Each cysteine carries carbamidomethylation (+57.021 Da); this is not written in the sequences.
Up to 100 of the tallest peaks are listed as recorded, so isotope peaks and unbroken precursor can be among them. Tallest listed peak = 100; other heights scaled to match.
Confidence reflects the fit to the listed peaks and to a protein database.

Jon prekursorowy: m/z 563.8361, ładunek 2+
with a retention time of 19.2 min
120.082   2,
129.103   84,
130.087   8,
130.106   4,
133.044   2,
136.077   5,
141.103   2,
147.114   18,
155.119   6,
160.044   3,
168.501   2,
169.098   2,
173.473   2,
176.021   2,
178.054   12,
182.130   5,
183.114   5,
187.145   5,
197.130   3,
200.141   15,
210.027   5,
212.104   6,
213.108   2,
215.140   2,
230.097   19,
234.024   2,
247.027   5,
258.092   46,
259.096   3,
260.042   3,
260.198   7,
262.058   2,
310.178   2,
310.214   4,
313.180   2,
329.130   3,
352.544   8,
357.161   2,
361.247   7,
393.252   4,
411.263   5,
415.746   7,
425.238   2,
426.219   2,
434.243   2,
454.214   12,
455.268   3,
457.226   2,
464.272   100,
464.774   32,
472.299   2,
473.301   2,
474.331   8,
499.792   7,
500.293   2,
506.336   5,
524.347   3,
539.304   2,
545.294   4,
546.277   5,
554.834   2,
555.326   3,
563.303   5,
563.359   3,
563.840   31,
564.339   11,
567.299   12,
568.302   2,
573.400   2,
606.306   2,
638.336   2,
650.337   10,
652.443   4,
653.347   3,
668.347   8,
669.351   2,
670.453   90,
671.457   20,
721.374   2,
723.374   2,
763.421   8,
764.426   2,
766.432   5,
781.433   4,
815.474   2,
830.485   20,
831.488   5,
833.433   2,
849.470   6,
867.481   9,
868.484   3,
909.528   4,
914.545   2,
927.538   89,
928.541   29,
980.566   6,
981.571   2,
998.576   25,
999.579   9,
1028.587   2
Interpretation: KAPCPVLTIK, 0.99
Calculated monoisotopic mass: 1125.6580 Da
Precursor error: -0.3 ppm
Matched intensity: 85%
Bonds covered: 9 of 9
Observed mass: 1125.658 Da
Residues whose order the peaks leave open: none
Peak assignments: 129.103: y1-H2O, 130.087: y1-NH3, 130.106: y1-H2O 13C, 133.044: immonium C(cam), 141.103: internal AP-CO, 147.114: y1, 169.098: internal AP, 182.130: b2-H2O, 183.114: b2-NH3, 187.145: internal LT-CO, 197.130: internal PV, 200.141: b2, 215.140: internal LT, 230.097: internal PC-CO, 258.092: internal PC, 259.096: internal PC 13C, 260.198: y2, 310.214: internal PVL, 329.130: internal APC, 357.161: internal CPV, 361.247: y3, 411.263: internal PVLT, 415.746: y7++, 425.238: b8-H2O++, 434.243: b8++, 454.214: internal PCPV, 455.268: y8-H2O++, 457.226: b4, 464.272: y8++, 464.774: y8++ 13C, 474.331: y4, 499.792: y9++, 500.293: y9++ 13C, 524.347: internal PVLTI, 554.834: parent-H2O++, 555.326: parent-NH3++, 563.840: parent++, 564.339: parent++ 13C, 567.299: internal PCPVL, 568.302: internal PCPVL 13C, 573.400: y5, 652.443: y6-H2O, 653.347: b6, 668.347: internal PCPVLT, 669.351: internal PCPVLT 13C, 670.453: y6, 671.457: y6 13C, 766.432: b7, 830.485: y7, 831.488: y7 13C, 849.470: b8-H2O, 867.481: b8, 868.484: b8 13C, 909.528: y8-H2O, 927.538: y8, 928.541: y8 13C, 980.566: b9, 981.571: b9 13C, 998.576: y9, 999.579: y9 13C

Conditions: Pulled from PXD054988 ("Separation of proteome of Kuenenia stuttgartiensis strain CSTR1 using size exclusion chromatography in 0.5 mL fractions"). Source species: Candidatus Kuenenia stuttgartensis. The sample: run type: fraction series; strain: CSTR1; material: cell extract; extract: size exclusion fraction F4 (0.5 mL); fraction: F4. Proteins were digested with trypsin. Fragmentation was carried out by HCD, with Orbitrap Fusion as the instrument.